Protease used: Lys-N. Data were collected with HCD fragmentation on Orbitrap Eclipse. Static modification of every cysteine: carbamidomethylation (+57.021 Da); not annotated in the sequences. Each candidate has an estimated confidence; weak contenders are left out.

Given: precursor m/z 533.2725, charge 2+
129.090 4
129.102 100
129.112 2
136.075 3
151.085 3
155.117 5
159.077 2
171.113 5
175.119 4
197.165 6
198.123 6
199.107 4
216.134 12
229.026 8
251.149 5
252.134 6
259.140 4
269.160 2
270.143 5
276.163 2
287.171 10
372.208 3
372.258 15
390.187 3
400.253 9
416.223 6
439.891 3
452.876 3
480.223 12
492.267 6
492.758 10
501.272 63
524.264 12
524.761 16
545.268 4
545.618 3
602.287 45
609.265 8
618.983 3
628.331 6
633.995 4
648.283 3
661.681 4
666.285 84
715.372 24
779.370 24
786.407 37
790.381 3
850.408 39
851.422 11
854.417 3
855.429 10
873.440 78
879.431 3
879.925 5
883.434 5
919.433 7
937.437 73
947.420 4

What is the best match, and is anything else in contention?
#1 KSAIGEGM[+15.9949]TR [firm, 99%]

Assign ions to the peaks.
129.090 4 n/a
129.102 100 n/a
129.112 2 imm R
136.075 3 n/a
151.085 3 n/a
155.117 5 n/a
159.077 2 int(SA)
171.113 5 int(IG)
175.119 4 y1
197.165 6 n/a
198.123 6 b2-H2O
199.107 4 b2-NH3
216.134 12 b2
229.026 8 n/a
251.149 5 n/a
252.134 6 n/a
259.140 4 y2-NH3
269.160 2 b3-H2O
270.143 5 b3-NH3
276.163 2 y2
287.171 10 b3
372.208 3 n/a
372.258 15 a4
390.187 3 y7++
400.253 9 b4
416.223 6 y4-CH4SO
439.891 3 n/a
452.876 3 n/a
480.223 12 y4
492.267 6 n/a
492.758 10 n/a
501.272 63 p-CH4SO++
524.264 12 p-H2O++
524.761 16 p-NH3++
545.268 4 y5-CH4SO
545.618 3 n/a
602.287 45 y6-CH4SO
609.265 8 y5
618.983 3 n/a
628.331 6 n/a
633.995 4 n/a
648.283 3 n/a
661.681 4 n/a
666.285 84 y6
715.372 24 y7-CH4SO
779.370 24 y7
786.407 37 y8-CH4SO
790.381 3 b8
850.408 39 y8
851.422 11 n/a
854.417 3 n/a
855.429 10 n/a
873.440 78 y9-CH4SO
879.431 3 n/a
879.925 5 n/a
883.434 5 n/a
919.433 7 y9-H2O
937.437 73 y9
947.420 4 n/a

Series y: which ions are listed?
y1, y2, y4, y5, y6, y7, y8 and y9.

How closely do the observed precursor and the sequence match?
Calculated m/z: 533.2715; error: +1.9 ppm.

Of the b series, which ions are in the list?
b2, b3, b4 and b8.

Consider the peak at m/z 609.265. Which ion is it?
m/z: 609.265 | Ion: y5 | Description: the last 5 residues (EGMTR), charge 1+